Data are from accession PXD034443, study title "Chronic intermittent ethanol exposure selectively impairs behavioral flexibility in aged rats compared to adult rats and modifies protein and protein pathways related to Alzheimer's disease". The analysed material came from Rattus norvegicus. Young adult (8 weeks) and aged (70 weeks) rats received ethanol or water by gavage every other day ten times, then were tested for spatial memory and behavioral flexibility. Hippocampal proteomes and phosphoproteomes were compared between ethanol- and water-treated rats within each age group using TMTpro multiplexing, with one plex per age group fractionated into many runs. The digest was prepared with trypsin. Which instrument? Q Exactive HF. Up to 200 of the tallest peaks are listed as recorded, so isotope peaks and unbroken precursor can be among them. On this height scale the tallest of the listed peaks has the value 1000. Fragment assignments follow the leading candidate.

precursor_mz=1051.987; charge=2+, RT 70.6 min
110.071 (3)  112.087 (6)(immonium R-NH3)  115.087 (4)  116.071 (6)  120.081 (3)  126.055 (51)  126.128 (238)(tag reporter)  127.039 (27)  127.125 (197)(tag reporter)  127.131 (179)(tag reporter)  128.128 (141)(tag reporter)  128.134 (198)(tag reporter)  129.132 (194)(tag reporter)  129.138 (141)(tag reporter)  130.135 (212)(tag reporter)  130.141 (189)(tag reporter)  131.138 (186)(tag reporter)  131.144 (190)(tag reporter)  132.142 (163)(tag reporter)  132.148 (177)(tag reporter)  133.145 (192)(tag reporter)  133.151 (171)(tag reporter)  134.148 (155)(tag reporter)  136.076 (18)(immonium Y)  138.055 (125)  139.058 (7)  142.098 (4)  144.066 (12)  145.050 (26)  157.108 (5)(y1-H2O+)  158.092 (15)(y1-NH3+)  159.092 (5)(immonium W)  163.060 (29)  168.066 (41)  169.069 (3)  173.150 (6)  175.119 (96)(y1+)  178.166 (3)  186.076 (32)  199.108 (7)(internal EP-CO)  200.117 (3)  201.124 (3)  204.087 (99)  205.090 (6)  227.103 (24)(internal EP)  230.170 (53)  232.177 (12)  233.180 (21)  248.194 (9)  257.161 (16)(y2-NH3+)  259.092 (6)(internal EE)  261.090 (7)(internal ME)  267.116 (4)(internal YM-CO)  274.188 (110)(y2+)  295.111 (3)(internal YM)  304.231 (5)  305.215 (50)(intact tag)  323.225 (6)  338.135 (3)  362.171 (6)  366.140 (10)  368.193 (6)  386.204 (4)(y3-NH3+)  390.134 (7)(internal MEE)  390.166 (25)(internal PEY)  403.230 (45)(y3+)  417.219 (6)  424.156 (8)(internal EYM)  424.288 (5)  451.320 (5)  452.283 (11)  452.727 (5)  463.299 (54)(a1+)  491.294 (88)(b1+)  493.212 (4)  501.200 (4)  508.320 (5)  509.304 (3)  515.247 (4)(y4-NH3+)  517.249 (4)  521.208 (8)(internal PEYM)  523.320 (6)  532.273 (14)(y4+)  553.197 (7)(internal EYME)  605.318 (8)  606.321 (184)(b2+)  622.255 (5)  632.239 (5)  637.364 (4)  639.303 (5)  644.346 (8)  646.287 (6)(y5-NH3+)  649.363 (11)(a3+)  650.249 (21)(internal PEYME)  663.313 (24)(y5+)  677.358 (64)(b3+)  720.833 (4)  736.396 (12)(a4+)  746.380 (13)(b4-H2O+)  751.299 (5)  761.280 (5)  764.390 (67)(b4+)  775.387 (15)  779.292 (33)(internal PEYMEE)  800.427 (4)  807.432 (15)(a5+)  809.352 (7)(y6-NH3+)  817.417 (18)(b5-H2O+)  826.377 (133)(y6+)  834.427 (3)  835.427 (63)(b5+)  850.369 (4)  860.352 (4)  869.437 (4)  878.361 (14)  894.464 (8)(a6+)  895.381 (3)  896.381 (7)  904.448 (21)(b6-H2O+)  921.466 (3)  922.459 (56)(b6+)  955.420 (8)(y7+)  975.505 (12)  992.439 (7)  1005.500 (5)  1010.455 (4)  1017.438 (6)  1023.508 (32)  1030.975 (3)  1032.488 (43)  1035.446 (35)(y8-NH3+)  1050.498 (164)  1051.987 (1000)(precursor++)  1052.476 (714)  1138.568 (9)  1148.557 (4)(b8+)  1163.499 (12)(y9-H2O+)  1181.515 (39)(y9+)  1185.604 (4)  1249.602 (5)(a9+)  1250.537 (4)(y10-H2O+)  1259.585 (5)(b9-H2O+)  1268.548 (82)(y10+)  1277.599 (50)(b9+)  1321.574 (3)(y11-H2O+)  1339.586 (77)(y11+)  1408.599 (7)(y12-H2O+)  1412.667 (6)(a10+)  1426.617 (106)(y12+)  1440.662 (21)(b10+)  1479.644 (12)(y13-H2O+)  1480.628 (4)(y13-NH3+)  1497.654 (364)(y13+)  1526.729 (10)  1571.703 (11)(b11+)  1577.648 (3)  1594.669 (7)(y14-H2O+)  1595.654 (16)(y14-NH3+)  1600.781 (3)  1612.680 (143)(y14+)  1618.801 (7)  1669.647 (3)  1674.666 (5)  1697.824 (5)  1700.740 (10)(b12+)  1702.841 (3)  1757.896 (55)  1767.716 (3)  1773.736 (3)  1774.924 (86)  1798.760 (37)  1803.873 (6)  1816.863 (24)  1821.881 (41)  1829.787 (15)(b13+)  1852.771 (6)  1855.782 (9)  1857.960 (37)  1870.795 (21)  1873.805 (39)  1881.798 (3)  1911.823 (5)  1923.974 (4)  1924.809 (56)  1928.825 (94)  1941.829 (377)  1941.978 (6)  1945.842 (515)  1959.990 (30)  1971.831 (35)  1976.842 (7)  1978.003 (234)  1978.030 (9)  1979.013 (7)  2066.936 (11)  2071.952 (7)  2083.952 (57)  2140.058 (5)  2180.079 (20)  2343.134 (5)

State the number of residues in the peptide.
Number of residues: 15.

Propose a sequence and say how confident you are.
[TMTpro]-WDASASEPEYMEEVR
Chance of being right: 0.99

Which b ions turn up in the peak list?
b1, b2, b3, b4, b5, b6, b8, b9, b10, b11, b12 and b13.

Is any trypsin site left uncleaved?
It has none.

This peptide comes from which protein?
Mitofusin-2 (Mfn2, Q8R500), residues 260 to 274.